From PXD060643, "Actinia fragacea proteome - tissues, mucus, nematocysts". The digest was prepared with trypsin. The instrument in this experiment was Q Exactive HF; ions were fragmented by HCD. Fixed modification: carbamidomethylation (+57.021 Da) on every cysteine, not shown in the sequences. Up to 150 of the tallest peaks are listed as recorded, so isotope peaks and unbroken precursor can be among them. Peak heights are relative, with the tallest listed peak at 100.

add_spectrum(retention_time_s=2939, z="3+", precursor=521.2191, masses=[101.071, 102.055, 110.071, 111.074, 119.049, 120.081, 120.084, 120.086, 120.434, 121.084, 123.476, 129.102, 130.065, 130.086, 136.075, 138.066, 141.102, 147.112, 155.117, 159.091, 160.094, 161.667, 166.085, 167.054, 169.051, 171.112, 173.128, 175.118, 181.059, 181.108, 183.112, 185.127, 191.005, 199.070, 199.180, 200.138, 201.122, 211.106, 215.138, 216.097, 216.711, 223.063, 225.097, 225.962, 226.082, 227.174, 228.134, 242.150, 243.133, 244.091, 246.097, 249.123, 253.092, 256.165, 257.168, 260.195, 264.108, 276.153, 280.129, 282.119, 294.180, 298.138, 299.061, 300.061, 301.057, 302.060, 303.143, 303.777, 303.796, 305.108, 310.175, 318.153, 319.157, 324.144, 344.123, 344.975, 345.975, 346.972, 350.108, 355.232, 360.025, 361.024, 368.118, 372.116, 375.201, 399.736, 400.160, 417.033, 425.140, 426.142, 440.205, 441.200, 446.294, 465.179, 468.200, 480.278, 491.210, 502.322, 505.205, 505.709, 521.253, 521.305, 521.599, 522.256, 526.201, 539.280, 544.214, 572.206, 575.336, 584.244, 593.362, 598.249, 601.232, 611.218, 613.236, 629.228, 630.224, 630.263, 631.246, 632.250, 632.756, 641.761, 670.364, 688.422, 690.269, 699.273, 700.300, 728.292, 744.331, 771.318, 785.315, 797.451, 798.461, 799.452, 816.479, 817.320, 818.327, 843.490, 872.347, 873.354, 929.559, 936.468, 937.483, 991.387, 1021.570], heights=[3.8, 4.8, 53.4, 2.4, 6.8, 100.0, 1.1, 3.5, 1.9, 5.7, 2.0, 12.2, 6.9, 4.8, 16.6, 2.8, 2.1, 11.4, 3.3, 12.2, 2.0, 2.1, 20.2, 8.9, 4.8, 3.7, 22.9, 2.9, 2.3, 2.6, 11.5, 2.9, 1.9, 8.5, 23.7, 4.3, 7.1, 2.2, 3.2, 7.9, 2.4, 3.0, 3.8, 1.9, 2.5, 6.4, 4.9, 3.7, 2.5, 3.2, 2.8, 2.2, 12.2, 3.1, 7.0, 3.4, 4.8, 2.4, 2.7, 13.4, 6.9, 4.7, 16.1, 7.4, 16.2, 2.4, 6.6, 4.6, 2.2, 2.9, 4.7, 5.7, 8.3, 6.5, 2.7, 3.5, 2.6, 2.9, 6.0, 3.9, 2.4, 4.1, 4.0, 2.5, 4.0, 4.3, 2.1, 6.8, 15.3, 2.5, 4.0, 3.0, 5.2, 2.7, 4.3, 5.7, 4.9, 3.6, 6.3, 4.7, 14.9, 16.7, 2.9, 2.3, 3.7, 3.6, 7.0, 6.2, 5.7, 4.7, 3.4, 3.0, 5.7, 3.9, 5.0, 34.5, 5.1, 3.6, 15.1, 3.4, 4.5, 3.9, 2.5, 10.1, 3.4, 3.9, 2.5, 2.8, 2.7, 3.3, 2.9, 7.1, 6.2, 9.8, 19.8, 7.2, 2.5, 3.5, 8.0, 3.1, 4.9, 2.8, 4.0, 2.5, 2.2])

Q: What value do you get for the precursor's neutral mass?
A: From (m/z − 1.00728) × 3 we get 1560.635 Da.

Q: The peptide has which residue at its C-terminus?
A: Phenylalanine, i.e. F.

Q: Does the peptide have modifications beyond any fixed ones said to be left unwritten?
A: No, none to report.

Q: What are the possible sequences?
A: HDDGFGVGSHWSNF, high, 99%

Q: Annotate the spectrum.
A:
ion	m/z
immonium H	110.071
immonium H 13C	111.074
immonium F	120.081
immonium W	159.091
immonium W 13C	160.094
y1+	166.085
a2+	225.097
b2+	253.092
internal-GSH-H2O	264.108
y2+	280.129
internal-GSH	282.119
b3-H2O+	350.108
b3+	368.118
b4+	425.140
b4+ 13C	426.142
internal-GSHW	468.200
b10++	505.205
b10++ 13C	505.709
a5+	544.214
b5+	572.206
b11++	598.249
a6+	601.232
b6-H2O+	611.218
b6+	629.228
b12-H2O++	632.756
b12++	641.761
b13-NH3++	690.269
a7+	700.300
b7+	728.292
b8+	785.315
y7-NH3+	817.320
y7-NH3+ 13C	818.327
b9+	872.347
b9+ 13C	873.354
b10-H2O+	991.387